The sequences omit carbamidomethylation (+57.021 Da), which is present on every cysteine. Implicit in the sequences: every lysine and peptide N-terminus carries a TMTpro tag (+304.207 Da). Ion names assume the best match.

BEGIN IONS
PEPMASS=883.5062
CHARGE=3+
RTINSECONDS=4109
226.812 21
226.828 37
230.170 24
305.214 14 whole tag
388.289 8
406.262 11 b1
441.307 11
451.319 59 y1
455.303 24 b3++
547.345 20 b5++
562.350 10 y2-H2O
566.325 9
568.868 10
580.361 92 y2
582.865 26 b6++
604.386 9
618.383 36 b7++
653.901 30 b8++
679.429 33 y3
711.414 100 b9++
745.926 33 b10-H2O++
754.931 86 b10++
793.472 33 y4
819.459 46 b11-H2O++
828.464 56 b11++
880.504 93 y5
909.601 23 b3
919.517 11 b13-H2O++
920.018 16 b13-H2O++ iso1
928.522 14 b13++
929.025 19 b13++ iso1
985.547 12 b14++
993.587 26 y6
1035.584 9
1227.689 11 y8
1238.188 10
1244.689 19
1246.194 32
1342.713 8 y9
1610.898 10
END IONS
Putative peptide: TKAPSAAADSFISNVEK, 0.99
Mods: only the fixed ones
Precursor mass error: -1.3 ppm
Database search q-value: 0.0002
Protein match: Putative phosphate regulon protein (Bd2761, Q6MJL4)
Taxon: Bdellovibrio bacteriovorus

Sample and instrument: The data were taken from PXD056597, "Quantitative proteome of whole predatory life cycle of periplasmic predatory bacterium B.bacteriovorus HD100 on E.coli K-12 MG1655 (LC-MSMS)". The sample was taken from Bdellovibrio bacteriovorus HD100. The sample: strain: HD100 and K-12 MG1655; material: cell pellet; genotype: wild type; medium: Ca/HEPES buffer. For digestion, trypsin was used. MS instrument: Orbitrap Fusion Lumos.